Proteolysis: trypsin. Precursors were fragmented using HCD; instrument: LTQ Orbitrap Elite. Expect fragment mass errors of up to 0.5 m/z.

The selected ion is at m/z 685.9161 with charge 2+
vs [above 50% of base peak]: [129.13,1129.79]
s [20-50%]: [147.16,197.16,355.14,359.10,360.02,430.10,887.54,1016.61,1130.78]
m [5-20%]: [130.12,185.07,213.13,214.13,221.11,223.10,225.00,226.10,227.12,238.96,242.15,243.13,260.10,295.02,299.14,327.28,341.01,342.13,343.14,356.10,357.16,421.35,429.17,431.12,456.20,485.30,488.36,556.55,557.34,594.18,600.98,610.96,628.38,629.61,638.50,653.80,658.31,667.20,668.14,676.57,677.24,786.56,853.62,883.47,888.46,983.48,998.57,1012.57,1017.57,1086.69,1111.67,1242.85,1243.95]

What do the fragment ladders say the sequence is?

The precursor appears at m/z 685.9161 with charge 2+; its neutral mass is 1369.818 Da.

The y ladder begins at 19.018 (water plus a proton) and is read from the C-terminus:
y1 147.16: +128.14 = K/Q
y2 260.10: +112.94 = L/I
y3 359.10: +99.00 = V
y4 488.36: +129.26 = E
y? 786.56: +298.20 = an unassigned stretch
y? 887.54: +100.98 = T
y? 1016.61: +129.07 = E
y? 1129.79: +113.18 = L/I
y? 1242.85: +113.06 = L/I
Last y ion to MH+: 127.97 = K/Q

b series from the N-terminal end, starting value H+ (1.007):
b2 242.15: +241.14 = a gap that fits K/Q + L/I (order open)
b3 355.14: +112.99 = L/I
b? 883.47: +528.33 = an unassigned stretch
b? 1012.57: +129.10 = E
b? 1111.67: +99.10 = V
Beyond the last b ion, up to the whole peptide (MH+, less water): 241.14 = a gap that fits K/Q + L/I (order open)

Partial sequence: (K/Q)LLET[298.20 Da]EVL(K/Q). I and L are not distinguished.

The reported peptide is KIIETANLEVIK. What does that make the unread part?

298.20 Da is ANL, whose residues add up to 298.164.
Calculated mass 1369.818 Da; observed 1369.818 Da.

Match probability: 0.99
Fragment matches:
* 129.13 = y1-H2O+
* 147.16 = y1+
* 214.13 = a2+
* 225.00 = b2-NH3+
* 242.15 = b2+
* 260.10 = y2+
* 327.28 = a3+
* 355.14 = b3+
* 359.10 = y3+
* 456.20 = a4+
* 488.36 = y4+
* 557.34 = a5+
* 628.38 = a6+
* 638.50 = b6-H2O+
* 677.24 = precursor-H2O++
* 786.56 = y7+
* 883.47 = b8+
* 887.54 = y8+
* 888.46 = y8+ isotope
* 998.57 = y9-H2O+
* 1012.57 = b9+
* 1016.61 = y9+
* 1017.57 = y9+ isotope
* 1111.67 = b10+
* 1129.79 = y10+
* 1130.78 = y10+ isotope
* 1242.85 = y11+